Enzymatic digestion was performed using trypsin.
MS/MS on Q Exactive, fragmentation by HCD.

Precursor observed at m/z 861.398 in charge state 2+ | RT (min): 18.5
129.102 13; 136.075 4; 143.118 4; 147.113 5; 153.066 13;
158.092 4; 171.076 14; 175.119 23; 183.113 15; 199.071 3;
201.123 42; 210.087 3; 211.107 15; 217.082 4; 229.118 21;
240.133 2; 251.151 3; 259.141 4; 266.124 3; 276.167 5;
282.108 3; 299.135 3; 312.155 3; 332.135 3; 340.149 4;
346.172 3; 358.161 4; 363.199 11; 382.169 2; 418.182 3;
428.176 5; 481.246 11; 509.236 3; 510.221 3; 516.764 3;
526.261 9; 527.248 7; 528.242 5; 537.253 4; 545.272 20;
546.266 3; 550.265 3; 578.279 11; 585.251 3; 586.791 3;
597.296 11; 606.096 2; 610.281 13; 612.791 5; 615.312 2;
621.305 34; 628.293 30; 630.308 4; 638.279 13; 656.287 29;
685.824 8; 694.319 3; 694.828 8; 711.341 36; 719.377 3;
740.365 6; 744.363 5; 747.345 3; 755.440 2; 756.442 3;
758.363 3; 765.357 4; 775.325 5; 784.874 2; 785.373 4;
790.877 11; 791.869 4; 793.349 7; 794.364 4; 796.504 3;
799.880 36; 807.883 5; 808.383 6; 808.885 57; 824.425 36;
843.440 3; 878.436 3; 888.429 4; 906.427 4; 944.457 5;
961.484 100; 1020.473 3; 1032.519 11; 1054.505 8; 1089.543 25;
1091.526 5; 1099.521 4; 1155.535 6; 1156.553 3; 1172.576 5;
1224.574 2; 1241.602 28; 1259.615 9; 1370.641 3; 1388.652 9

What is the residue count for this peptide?
Residues: 15.

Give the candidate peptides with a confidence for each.
EIENM(ox)GAHLNAYTSR
Probability: 0.98
Competing matches: nothing close

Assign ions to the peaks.
immonium Y = 136.075, y1-NH3 = 158.092, y1 = 175.119, internal GAH = 266.124, y3-NH3 = 346.172, y3 = 363.199, y8(2+) = 481.246, y4-NH3 = 509.236, y9(2+) = 516.764, y4 = 526.261, y10(2+) = 545.272, y5 = 597.296, y11-NH3(2+) = 610.281, y6-NH3 = 694.319, y6 = 711.341, y7 = 824.425, y8-NH3 = 944.457, y8 = 961.484, y9 = 1032.519, y10 = 1089.543, y11-CH4SO = 1172.576

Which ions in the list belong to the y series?
y1, y3, y4, y5, y6, y7, y8, y9 and y10.

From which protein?
Mitochondrial-processing peptidase subunit beta (PMPCB, O75439), residues 122 to 136.

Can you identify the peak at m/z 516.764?
For m/z 516.764, the assignment is y9(2+): the last 9 residues (AHLNAYTSR), charge 2+.